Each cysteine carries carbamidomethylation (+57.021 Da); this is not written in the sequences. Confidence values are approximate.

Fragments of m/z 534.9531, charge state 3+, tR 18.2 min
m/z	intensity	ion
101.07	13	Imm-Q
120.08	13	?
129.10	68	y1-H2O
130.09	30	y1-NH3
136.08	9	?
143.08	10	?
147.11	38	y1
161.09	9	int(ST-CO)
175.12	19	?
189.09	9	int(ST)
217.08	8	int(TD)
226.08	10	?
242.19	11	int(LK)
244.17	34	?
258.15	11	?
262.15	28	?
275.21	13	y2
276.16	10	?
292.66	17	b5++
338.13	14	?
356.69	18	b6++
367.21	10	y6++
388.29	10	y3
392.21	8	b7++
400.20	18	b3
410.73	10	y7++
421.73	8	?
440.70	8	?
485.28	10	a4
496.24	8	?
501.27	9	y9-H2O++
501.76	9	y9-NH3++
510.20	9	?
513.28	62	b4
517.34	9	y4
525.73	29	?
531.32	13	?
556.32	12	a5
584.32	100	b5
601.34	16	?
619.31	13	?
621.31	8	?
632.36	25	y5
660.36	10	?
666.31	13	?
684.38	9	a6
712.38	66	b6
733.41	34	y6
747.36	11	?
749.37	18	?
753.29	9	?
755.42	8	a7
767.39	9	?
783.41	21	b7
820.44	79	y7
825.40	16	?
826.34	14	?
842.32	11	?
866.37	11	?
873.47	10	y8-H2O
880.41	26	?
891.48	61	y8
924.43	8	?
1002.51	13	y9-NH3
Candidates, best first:
1. NRELAQASTDELKK - very high
Mods: none
Monoisotopic mass: 1601.8373 Da
Precursor error: +0.1 ppm
Explained intensity: 66%
Bonds covered: 11 of 13
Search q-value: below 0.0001
From protein: Protoporphyrinogen oxidase (KIW84_035326, A0A9D4Y5T2)
Residues: 398-411
Precursor neutral mass: 1601.837 Da

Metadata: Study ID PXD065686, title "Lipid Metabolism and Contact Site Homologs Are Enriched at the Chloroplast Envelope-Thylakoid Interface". The analysed material came from Lathyrus oleraceus. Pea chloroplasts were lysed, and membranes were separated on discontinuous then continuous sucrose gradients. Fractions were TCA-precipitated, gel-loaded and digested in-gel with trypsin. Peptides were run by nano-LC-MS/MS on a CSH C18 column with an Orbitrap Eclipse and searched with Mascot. Recorded for this sample: material: chloroplast membrane fraction; extract: sucrose gradient membrane fraction, in-gel tryptic digest. Proteins were subjected to digestion with trypsin. The instrument in this experiment was Orbitrap Eclipse.